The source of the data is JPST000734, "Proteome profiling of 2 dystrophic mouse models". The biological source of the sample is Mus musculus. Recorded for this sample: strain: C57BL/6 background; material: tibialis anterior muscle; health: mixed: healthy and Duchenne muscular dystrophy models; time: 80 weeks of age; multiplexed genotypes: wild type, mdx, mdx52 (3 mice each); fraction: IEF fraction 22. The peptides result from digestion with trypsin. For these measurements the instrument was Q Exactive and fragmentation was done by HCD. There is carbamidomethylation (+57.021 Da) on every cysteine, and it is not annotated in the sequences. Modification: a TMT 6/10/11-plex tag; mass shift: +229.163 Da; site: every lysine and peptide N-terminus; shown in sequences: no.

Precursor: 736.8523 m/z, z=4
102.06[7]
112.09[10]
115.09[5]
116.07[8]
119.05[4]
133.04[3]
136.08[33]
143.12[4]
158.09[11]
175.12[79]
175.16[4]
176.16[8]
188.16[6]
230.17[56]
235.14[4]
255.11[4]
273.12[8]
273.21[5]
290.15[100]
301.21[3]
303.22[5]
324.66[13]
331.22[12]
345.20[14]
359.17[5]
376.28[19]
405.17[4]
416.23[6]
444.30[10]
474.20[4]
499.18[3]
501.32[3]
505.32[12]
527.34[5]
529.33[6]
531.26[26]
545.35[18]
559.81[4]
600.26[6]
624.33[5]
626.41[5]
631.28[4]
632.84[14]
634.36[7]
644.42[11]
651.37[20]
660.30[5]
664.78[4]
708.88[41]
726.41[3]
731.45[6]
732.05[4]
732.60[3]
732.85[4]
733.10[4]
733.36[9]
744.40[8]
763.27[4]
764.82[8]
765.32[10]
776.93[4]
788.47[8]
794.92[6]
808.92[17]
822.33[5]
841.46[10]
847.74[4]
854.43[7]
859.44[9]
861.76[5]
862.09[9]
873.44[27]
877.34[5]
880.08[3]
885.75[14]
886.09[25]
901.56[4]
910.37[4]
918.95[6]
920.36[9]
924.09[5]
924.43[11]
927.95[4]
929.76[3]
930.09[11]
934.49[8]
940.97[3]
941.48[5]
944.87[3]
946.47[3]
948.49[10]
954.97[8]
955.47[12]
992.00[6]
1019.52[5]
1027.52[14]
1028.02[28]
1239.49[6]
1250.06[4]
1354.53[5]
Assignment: TLTVSGLREDDAEEYVCESRDDR (99%)
PTMs: only the fixed ones | Formula: C117[13C]4H195N34[15N]O48S | Calculated monoisotopic mass: 2943.3719 Da | Mass error: +2.8 ppm | Intensity explained: 63% | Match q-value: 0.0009 | Precursor neutral mass: 2943.380 Da
Matched peaks: 175.12 y1, 290.15 y2, 405.17 y3, 324.66 y5++, 600.26 y9++, 664.78 y10++, 764.82 y12++, 822.33 y13++, 331.22 b1, 444.30 b2, 545.35 b3, 644.42 b4, 731.45 b5, 788.47 b6, 901.56 b7, 529.33 b8++, 651.37 b10++, 708.88 b11++, 744.40 b12++, 808.92 b13++, 873.44 b14++, 954.97 b15++, 885.75 b21+++, 924.09 b22+++, 158.09 y1-NH3, 273.12 y2-NH3, 631.28 y5-NH3, 920.36 y7-NH3, 527.34 b3-H2O, 626.41 b4-H2O, 303.22 a1, 732.60 precursor-NH3++++, 359.17 SRD internal, 474.20 SRDD internal, 102.06 Imm-E, 112.09 Imm-R-NH3, 133.04 Imm-C(cam), 136.08 Imm-Y, 230.17 tag ion, 732.85 precursor-NH3++++ isotope, 733.10 precursor-NH3++++ 2nd isotope, 765.32 y12++ isotope, 886.09 b21+++ isotope, 924.43 b22+++ isotope, 955.47 b15++ isotope